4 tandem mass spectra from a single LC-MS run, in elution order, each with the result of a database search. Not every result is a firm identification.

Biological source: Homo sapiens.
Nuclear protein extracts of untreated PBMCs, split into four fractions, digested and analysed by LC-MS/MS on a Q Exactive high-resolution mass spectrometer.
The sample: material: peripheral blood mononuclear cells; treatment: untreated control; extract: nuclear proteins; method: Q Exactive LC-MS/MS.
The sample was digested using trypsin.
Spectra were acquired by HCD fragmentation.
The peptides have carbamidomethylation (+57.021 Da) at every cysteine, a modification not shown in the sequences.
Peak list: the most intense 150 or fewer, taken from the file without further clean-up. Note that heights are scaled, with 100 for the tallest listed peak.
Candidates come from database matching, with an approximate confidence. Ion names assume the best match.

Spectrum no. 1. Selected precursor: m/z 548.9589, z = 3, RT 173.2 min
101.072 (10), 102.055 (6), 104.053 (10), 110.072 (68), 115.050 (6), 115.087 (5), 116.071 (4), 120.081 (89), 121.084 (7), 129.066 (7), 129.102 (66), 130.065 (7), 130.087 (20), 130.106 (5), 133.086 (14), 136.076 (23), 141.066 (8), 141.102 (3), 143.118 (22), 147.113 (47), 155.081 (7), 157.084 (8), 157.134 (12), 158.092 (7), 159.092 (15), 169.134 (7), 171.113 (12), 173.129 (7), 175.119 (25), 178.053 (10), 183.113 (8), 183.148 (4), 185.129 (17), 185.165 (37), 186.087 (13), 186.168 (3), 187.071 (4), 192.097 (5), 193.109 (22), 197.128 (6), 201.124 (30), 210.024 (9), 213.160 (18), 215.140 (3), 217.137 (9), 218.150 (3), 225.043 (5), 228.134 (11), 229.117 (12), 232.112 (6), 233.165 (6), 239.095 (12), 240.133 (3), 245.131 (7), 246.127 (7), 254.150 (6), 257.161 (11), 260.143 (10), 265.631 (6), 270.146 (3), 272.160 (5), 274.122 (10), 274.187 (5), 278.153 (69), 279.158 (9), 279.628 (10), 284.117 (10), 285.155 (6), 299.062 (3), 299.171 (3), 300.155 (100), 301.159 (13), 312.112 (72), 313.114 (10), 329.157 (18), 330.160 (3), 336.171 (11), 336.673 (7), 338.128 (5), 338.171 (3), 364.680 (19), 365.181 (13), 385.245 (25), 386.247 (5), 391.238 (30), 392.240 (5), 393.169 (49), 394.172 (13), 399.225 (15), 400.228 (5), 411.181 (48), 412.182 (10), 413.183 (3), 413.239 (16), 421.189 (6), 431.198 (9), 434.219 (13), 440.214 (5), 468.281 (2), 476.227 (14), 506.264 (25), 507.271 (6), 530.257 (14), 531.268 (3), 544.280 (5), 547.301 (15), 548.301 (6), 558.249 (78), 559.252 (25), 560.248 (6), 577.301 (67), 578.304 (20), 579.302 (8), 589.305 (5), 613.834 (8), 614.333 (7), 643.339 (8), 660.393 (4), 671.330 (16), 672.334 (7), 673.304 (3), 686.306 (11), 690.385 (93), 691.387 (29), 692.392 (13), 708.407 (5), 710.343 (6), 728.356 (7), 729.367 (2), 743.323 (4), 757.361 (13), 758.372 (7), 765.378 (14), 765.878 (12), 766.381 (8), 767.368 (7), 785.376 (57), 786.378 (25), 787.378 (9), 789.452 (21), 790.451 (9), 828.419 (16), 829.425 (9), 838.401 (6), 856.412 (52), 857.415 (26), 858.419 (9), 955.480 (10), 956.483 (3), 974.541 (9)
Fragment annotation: 101.072 = int GA-CO | 104.053 = immonium M | 110.072 = immonium H | 115.050 = int GG | 120.081 = immonium F | 121.084 = immonium F iso1 | 129.066 = int GA | 129.102 = y1-H2O | 130.087 = y1-NH3 | 130.106 = y1-H2O iso1 | 143.118 = int LG-CO | 147.113 = y1 | 157.134 = int LA-CO | 171.113 = int LG | 185.129 = int LA | 185.165 = int VL-CO | 186.087 = int GGA | 186.168 = int VL-CO iso1 | 187.071 = int AD | 201.124 = int DI-CO | 213.160 = int VL | 217.137 = int IM-CO | 228.134 = int LGG | 229.117 = int DI | 245.131 = int IM | 260.143 = y2-H2O | 278.153 = y2 | 279.158 = y2 iso1 | 279.628 = b4++ | 284.117 = a2 | 285.155 = int GGAV | 299.171 = int LGGA | 300.155 = int LAD | 301.159 = int LAD iso1 | 312.112 = b2 | 313.114 = b2 iso1 | 336.171 = b5++ | 336.673 = b5++ iso1 | 364.680 = b6++ | 365.181 = b6++ iso1 | 391.238 = y3 | 392.240 = y3 iso1 | 393.169 = b3-H2O | 394.172 = b3-H2O iso1 | 399.225 = int VLAD | 400.228 = int VLAD iso1 | 411.181 = b3 | 412.182 = b3 iso1 | 413.183 = b3 iso2 | 413.239 = int LADI | 431.198 = int ADIM | 506.264 = y4 | 507.271 = y4 iso1 | 530.257 = a4 | 558.249 = b4 | 559.252 = b4 iso1 | 577.301 = y5 | 578.304 = y5 iso1 | 579.302 = y5 iso2 | 643.339 = a5 | 671.330 = b5 | 672.334 = b5 iso1 | 690.385 = y6 | 691.387 = y6 iso1 | 692.392 = y6 iso2 | 710.343 = b6-H2O | 728.356 = b6 | 767.368 = b7-H2O | 785.376 = b7 | 786.378 = b7 iso1 | 787.378 = b7 iso2 | 789.452 = y7 | 790.451 = y7 iso1 | 828.419 = a8 | 829.425 = a8 iso1 | 838.401 = b8-H2O | 856.412 = b8 | 857.415 = b8 iso1 | 858.419 = b8 iso2 | 955.480 = b9 | 956.483 = b9 iso1 | 974.541 = y10
Possible peptides:
* [+43.0058]-HMVFLGGAVLADIMK (99%)

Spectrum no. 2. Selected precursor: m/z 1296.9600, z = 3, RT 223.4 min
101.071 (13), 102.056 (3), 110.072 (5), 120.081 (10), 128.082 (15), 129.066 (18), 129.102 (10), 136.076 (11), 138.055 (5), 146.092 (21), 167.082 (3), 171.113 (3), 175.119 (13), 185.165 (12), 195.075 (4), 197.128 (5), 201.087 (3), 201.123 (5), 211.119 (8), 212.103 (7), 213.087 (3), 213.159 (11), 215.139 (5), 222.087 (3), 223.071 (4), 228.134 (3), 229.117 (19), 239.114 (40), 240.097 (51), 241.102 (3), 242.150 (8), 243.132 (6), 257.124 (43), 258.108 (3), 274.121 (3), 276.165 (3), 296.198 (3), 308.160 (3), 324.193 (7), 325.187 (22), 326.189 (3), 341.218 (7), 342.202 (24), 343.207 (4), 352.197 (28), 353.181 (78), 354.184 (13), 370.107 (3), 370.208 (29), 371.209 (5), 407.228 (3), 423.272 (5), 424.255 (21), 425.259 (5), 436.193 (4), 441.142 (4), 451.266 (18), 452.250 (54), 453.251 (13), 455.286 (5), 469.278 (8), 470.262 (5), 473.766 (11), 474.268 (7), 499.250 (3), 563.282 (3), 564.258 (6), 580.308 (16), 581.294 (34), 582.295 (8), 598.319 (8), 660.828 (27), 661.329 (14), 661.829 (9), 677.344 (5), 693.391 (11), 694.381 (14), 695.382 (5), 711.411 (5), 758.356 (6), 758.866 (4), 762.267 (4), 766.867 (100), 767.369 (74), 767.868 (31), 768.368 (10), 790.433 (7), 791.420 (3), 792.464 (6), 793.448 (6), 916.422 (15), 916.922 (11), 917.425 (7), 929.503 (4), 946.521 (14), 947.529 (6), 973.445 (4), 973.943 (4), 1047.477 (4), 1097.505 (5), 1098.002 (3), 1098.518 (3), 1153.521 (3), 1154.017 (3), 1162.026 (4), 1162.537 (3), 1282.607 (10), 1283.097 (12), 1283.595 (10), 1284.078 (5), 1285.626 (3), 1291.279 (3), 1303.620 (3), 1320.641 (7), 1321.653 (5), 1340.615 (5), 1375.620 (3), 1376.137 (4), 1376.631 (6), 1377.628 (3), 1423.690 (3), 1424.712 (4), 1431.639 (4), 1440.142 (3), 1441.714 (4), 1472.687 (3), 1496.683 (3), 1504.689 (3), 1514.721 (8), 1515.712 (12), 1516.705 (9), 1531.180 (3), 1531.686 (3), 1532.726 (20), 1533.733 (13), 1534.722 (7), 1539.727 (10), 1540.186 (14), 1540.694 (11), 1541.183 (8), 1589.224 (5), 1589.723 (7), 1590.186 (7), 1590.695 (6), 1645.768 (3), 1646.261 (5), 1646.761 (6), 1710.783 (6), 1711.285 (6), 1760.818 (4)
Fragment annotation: 101.071 = a1 | 102.056 = immonium E | 120.081 = immonium F | 171.113 = int VA | 175.119 = y1 | 185.165 = int LV-CO | 201.087 = int AE | 201.123 = int VE-CO | 212.103 = int NP | 213.087 = int DP | 213.159 = int LV | 215.139 = int EL-CO | 229.117 = int VE | 239.114 = b2-H2O | 240.097 = b2-NH3 | 241.102 = b2-NH3 iso1 | 242.150 = int QL | 243.132 = int EL | 257.124 = b2 | 258.108 = int EQ | 274.121 = y4-NH3++ | 276.165 = y2 | 324.193 = int LVE-H2O | 341.218 = int QLV | 342.202 = int LVE | 343.207 = int LVE iso1 | 352.197 = b3-H2O | 353.181 = b3-NH3 | 354.184 = b3-NH3 iso1 | 370.208 = b3 | 371.209 = b3 iso1 | 436.193 = y3 | 451.266 = b4-H2O | 452.250 = b4-NH3 | 453.251 = b4-NH3 iso1 | 455.286 = int LVEL | 469.278 = b4 | 470.262 = int QLVE | 473.766 = y7++ | 474.268 = y7++ iso1 | 564.258 = y4 | 580.308 = b5-H2O | 581.294 = b5-NH3 | 582.295 = b5-NH3 iso1 | 598.319 = b5 | 660.828 = y10++ | 661.329 = y10++ iso1 | 661.829 = y10++ iso2 | 677.344 = y5 | 693.391 = b6-H2O | 694.381 = b6-NH3 | 695.382 = b6-NH3 iso1 | 711.411 = b6 | 758.356 = y12-NH3++ | 766.867 = y12++ | 767.369 = y12++ iso1 | 767.868 = y12++ iso2 | 768.368 = y12++ iso3 | 790.433 = y6 | 792.464 = b7-H2O | 793.448 = b7-NH3 | 916.422 = y15++ | 916.922 = y15++ iso1 | 917.425 = y15++ iso2 | 929.503 = y7-NH3 | 946.521 = y7 | 947.529 = y7 iso1 | 973.445 = y16++ | 973.943 = y16++ iso1 | 1097.505 = y18++ | 1098.002 = y18++ iso1 | 1282.607 = y21++ | 1283.097 = y21++ iso1 | 1283.595 = y21++ iso2 | 1303.620 = y10-NH3 | 1320.641 = y10 | 1321.653 = y10 iso1 | 1375.620 = y23++ | 1514.721 = y12-H2O | 1515.712 = y12-NH3 | 1516.705 = y12-NH3 iso1 | 1531.180 = y26-NH3++ | 1531.686 = y26-NH3++ iso1 | 1532.726 = y12 | 1533.733 = y12 iso1 | 1589.224 = y27++ | 1589.723 = y27++ iso1 | 1645.768 = y28++ | 1646.261 = y28++ iso1 | 1646.761 = y28++ iso2
Possible peptides:
* QQLVELVAEQADLEQTFNPSDPDCVDRLLQCTR as its M+1 isotope (80%)
* QQLVELVAEQADLEQ[+0.9840]TFNPSDPDCVDRLLQCTR (5%)

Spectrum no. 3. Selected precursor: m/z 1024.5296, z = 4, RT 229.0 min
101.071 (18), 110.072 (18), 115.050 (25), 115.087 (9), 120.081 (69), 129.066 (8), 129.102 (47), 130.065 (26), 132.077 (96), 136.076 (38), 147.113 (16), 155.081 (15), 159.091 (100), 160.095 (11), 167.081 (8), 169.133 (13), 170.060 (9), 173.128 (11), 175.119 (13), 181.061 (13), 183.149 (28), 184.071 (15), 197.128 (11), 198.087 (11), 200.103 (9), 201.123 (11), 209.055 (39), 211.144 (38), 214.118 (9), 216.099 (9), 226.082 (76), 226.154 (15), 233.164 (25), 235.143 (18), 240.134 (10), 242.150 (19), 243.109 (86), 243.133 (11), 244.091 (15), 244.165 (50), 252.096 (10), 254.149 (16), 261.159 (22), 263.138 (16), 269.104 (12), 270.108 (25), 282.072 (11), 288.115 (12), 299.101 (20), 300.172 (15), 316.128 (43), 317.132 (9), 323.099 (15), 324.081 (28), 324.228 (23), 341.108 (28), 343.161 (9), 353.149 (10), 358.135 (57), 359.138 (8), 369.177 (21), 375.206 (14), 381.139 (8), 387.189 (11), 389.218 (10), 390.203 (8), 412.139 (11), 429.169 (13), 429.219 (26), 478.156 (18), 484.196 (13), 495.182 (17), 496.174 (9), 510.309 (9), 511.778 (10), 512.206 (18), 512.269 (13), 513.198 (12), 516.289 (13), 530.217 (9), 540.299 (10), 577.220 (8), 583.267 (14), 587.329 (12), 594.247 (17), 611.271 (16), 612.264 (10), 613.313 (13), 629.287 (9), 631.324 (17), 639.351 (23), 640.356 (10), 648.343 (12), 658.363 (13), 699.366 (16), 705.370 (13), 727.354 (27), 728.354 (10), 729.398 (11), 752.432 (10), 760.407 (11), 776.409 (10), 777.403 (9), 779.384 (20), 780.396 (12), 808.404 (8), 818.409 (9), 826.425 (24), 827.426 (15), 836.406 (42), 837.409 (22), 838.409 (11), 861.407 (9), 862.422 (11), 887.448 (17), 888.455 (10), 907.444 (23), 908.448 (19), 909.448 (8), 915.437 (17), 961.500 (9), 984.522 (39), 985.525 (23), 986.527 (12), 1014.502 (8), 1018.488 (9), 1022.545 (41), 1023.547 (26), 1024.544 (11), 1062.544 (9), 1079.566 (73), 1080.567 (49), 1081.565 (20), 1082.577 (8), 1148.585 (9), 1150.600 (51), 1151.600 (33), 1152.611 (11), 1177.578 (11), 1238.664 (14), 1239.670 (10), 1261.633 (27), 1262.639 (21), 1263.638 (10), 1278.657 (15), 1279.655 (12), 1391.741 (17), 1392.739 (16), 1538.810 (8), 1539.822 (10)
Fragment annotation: 101.071 = immonium Q | 110.072 = immonium H | 115.050 = int GG | 120.081 = immonium F | 129.066 = int AG | 129.102 = y1-H2O | 136.076 = immonium Y | 147.113 = y1 | 155.081 = int GP | 159.091 = immonium W | 160.095 = immonium W iso1 | 169.133 = int PV-CO | 173.128 = int TV-CO | 183.149 = int PL-CO | 197.128 = int PV | 198.087 = int NT-H2O | 200.103 = int QA | 201.123 = int TV | 211.144 = int PL | 214.118 = int VN | 216.099 = int NT | 226.082 = b2-NH3 | 226.154 = y2-H2O | 233.164 = int LF-CO | 235.143 = int VY-CO | 242.150 = int LQ | 243.109 = b2 | 243.133 = int EL | 244.091 = int QD | 244.165 = y2 | 254.149 = int GPV | 261.159 = int LF | 263.138 = int VY | 269.104 = int HM | 300.172 = int LW | 316.128 = int WE | 317.132 = int WE iso1 | 324.228 = int PLL | 341.108 = b3-NH3 | 343.161 = int GGLD | 358.135 = b3 | 359.138 = b3 iso1 | 375.206 = y3 | 387.189 = int DATV | 389.218 = int FLQ | 390.203 = int ELF | 429.169 = b4 | 484.196 = int NTHM | 510.309 = int PLLW | 511.778 = y9++ | 512.206 = b5-H2O | 512.269 = y4 | 513.198 = b5-NH3 | 530.217 = b5 | 611.271 = b6-H2O | 612.264 = b6-NH3 | 613.313 = y5 | 629.287 = b6 | 631.324 = y12-NH3++ | 639.351 = int PLLWE | 640.356 = int PLLWE iso1 | 648.343 = int PVVNTH | 727.354 = y6 | 728.354 = y6 iso1 | 752.432 = int PLLWEL | 808.404 = y7-H2O | 826.425 = y7 | 827.426 = y7 iso1 | 1022.545 = y9 | 1023.547 = y9 iso1 | 1024.544 = y9 iso2 | 1062.544 = y10-NH3 | 1079.566 = y10 | 1080.567 = y10 iso1 | 1081.565 = y10 iso2 | 1082.577 = y10 iso3 | 1150.600 = y11 | 1151.600 = y11 iso1 | 1152.611 = y11 iso2 | 1261.633 = y12-NH3 | 1262.639 = y12-NH3 iso1 | 1263.638 = y12-NH3 iso2 | 1278.657 = y12 | 1279.655 = y12 iso1 | 1391.741 = y13 | 1392.739 = y13 iso1 | 1538.810 = y14 | 1539.822 = y14 iso1
Possible peptides:
* NQDATVYVGGLDEKVSEPLLWELFLQAGPVVNTHMPK (90%)

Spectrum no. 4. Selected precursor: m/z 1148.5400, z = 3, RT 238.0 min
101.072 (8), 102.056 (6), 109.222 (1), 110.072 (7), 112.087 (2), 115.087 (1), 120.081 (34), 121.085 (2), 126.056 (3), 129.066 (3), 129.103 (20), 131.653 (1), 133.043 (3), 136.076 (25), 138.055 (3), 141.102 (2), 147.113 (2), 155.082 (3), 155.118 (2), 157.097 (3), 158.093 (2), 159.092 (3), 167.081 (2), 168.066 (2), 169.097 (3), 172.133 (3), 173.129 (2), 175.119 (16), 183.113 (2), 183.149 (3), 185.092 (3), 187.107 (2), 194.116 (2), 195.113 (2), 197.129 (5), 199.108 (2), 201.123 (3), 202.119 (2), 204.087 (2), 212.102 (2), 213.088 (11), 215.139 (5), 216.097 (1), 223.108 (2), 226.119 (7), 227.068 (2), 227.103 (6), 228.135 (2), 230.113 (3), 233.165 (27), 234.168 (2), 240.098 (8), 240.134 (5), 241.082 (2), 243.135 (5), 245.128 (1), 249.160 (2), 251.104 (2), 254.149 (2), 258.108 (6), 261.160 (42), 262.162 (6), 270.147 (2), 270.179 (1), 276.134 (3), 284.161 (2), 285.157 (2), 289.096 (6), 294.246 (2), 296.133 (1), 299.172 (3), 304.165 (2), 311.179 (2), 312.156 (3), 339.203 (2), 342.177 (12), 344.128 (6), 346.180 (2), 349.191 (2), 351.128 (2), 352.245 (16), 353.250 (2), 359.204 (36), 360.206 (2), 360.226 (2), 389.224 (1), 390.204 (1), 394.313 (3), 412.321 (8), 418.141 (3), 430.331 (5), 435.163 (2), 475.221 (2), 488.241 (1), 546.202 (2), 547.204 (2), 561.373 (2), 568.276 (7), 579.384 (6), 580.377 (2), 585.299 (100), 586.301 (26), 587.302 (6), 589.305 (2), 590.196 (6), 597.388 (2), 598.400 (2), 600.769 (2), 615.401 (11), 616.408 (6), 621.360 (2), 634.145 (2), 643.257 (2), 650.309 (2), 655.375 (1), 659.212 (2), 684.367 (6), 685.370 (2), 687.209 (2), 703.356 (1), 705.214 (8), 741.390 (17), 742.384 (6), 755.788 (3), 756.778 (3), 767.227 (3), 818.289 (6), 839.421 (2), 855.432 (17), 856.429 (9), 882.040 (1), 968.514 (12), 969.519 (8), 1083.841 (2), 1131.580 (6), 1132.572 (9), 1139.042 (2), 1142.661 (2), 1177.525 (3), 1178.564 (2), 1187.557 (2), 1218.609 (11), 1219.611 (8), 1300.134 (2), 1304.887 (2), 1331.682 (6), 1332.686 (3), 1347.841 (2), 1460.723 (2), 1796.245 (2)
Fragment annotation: 101.072 = immonium Q | 102.056 = immonium E | 112.087 = immonium R-NH3 | 120.081 = immonium F | 121.085 = immonium F iso1 | 129.103 = int GV-CO | 133.043 = immonium C(cam) | 136.076 = immonium Y | 157.097 = int GV | 158.093 = y1-NH3 | 167.081 = int PS-H2O | 173.129 = int LS-CO | 175.119 = y1 | 183.113 = int LS-H2O | 185.092 = int PS | 197.129 = int VP | 199.108 = int PE-CO | 201.123 = int LS | 213.088 = int PD | 215.139 = int LE-CO | 223.108 = int SY-CO | 227.103 = int PE | 228.135 = int LN | 230.113 = int QE-CO | 233.165 = a2 | 234.168 = a2 iso1 | 240.098 = int QE-H2O | 243.135 = int LE | 245.128 = y2-NH3 | 251.104 = int SY | 254.149 = int GVP | 258.108 = int QE | 261.160 = b2 | 262.162 = b2 iso1 | 276.134 = int QF | 285.157 = int LNG | 289.096 = int CQ | 312.156 = int VPD | 342.177 = y3-NH3 | 344.128 = int PDM | 359.204 = y3 | 360.206 = y3 iso1 | 360.226 = b3 | 390.204 = int FLE | 418.141 = int CQE | 568.276 = y5-NH3 | 585.299 = y5 | 586.301 = y5 iso1 | 587.302 = y5 iso2 | 590.196 = int PDMMD | 684.367 = y6 | 685.370 = y6 iso1 | 741.390 = y7 | 855.432 = y8 | 856.429 = y8 iso1 | 968.514 = y9 | 969.519 = y9 iso1 | 1131.580 = y10 | 1177.525 = b10 | 1218.609 = y11 | 1219.611 = y11 iso1
Possible peptides:
* FLVPDMMDDICQEQFLELSYLNGVPEPSR as its M+1 isotope (90%)